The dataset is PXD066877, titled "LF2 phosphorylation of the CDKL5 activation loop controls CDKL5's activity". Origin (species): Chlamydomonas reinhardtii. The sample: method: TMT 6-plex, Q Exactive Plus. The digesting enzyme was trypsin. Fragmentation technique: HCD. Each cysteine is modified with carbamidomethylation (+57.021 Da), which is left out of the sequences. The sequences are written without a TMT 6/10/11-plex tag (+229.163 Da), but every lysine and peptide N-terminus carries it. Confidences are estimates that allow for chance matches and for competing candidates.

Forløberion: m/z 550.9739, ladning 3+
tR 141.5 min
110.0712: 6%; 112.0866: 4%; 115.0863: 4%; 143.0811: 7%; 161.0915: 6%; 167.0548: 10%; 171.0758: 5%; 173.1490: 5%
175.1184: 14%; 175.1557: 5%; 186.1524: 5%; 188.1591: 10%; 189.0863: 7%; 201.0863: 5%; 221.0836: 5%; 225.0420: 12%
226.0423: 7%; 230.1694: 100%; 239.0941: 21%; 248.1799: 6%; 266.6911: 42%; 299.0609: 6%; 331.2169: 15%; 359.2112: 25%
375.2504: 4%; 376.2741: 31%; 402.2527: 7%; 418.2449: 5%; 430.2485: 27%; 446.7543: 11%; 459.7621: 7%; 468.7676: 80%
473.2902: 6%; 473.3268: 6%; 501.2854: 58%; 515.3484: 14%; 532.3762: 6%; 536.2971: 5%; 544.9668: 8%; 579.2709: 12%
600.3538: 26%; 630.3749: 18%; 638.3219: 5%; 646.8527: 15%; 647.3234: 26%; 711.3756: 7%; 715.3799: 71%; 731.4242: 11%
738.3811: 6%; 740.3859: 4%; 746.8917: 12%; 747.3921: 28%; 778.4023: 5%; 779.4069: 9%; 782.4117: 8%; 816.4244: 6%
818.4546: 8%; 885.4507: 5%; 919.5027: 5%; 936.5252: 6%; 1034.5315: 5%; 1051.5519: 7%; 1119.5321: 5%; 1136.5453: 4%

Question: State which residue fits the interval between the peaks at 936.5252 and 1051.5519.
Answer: Subtraction gives 115.0267, which matches the residue mass of aspartate (D) (115.0269).

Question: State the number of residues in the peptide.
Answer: The peptide is 11 residues long.

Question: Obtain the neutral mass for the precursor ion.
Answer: The expression (m/z − 1.00728) × 3 evaluates to 1649.900 Da.

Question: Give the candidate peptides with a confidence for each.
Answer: EAAVDTSTDRK - very strong, 99%

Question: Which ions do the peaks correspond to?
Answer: [(112.0866, "imm. R-NH3"), (115.0863, "int AA-CO"), (143.0811, "int AA"), (161.0915, "int TS-CO"), (171.0758, "int TS-H2O"), (189.0863, "int TS"), (230.1694, "whole tag"), (266.6911, "y2++"), (331.2169, "a1"), (359.2112, "b1"), (376.2741, "y1"), (402.2527, "a2"), (418.2449, "y5++"), (430.2485, "b2"), (459.7621, "y6-H2O++"), (468.7676, "y6++"), (473.2902, "a3"), (501.2854, "b3"), (515.3484, "y2-NH3"), (532.3762, "y2"), (544.9668, "parent-H2O+++"), (600.3538, "b4"), (630.3749, "y3-NH3"), (638.3219, "b10++"), (646.8527, "y10++"), (715.3799, "b5"), (731.4242, "y4-NH3"), (816.4244, "b6"), (818.4546, "y5-NH3"), (885.4507, "b7-H2O"), (919.5027, "y6-NH3"), (936.5252, "y6"), (1034.5315, "y7-NH3"), (1051.5519, "y7"), (1119.5321, "b9")]

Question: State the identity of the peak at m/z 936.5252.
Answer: At m/z 936.5252: y6, corresponding to the last 6 residues (TSTDRK), charge 1+.